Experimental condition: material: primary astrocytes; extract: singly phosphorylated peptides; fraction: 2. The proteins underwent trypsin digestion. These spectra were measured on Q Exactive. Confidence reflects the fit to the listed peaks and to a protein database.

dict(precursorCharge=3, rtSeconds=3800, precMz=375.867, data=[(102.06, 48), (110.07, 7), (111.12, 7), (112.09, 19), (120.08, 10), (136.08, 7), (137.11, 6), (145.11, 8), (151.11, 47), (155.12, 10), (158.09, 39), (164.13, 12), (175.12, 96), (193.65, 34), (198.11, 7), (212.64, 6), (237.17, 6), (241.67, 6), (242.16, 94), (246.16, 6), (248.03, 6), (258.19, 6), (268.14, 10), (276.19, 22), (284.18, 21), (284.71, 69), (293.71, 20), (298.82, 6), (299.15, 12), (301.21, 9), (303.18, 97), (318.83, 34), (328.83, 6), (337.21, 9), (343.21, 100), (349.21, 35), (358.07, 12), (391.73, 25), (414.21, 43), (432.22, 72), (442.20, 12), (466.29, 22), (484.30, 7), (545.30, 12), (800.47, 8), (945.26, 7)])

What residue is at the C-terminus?
The residue is arginine (R).

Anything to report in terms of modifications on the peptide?
Yes, it bears an iTRAQ 4-plex tag on the N-terminus and phosphorylation on S3.

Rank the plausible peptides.
[+144.1021]-RLS[+79.9663]LEGAR (secure)

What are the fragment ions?
Imm-E = 102.06, Imm-R-NH3 = 112.09, intact tag = 145.11, b1(2+) = 151.11, y1-NH3 = 158.09, y1 = 175.12, b3-H3PO4(2+) = 242.16, y2 = 246.16, b1 = 301.21, y3 = 303.18, p-H3PO4(3+) = 343.21, b6-H3PO4(2+) = 391.73, y4-H2O = 414.21, y4 = 432.22, y5 = 545.30

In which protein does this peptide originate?
Uncharacterized protein C6orf132 homolog (Q91Z58), residues 1129 to 1136.

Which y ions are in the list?
y1, y2, y3, y4 and y5.

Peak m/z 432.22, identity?
The ion y4 gives the peak at m/z 432.22; it corresponds to the last 4 residues (EGAR), charge 1+.